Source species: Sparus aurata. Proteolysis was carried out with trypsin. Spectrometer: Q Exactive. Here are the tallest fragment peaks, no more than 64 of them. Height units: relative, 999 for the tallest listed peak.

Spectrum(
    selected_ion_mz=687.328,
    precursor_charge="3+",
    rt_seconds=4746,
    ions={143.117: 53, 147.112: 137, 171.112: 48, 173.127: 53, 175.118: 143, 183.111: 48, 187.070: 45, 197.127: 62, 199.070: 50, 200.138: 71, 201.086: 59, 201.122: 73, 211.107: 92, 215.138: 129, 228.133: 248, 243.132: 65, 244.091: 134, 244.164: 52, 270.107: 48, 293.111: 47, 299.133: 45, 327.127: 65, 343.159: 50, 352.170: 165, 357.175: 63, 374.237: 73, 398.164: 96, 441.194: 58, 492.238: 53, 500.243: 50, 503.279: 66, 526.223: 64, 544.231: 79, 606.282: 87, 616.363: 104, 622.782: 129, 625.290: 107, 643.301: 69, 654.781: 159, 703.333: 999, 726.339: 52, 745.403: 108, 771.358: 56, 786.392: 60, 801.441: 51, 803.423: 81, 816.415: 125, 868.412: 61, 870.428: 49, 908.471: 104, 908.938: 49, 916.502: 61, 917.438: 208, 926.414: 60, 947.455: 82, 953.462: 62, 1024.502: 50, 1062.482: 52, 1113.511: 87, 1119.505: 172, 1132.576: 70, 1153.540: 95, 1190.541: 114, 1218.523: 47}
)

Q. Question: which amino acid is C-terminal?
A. That is arginine (R).

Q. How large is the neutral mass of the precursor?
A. The neutral mass is 2058.962 Da, from (m/z − 1.00728) × 3.

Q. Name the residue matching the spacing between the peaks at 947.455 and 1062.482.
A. Difference 115.027, in line with aspartate (D) (residue mass 115.027).

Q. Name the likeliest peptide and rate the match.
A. ESAGAQVQVAGDMLPNSTER
Est. probability: 99%

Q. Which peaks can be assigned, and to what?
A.
143.117 int VA-CO
171.112 int VA
175.118 y1
199.070 b2-H2O
200.138 int QV-CO
228.133 int QV
244.091 int AGD
270.107 b3-H2O
299.133 int PNS
327.127 b4-H2O
343.159 int VAGD
352.170 y6 2+
398.164 b5-H2O
492.238 y4
526.223 b6-H2O
544.231 b6
606.282 y5
625.290 b7-H2O
643.301 b7
703.333 y6
771.358 b8
816.415 y7
870.428 b9
947.455 y8
1062.482 y9
1113.511 b12
1119.505 y10
1190.541 y11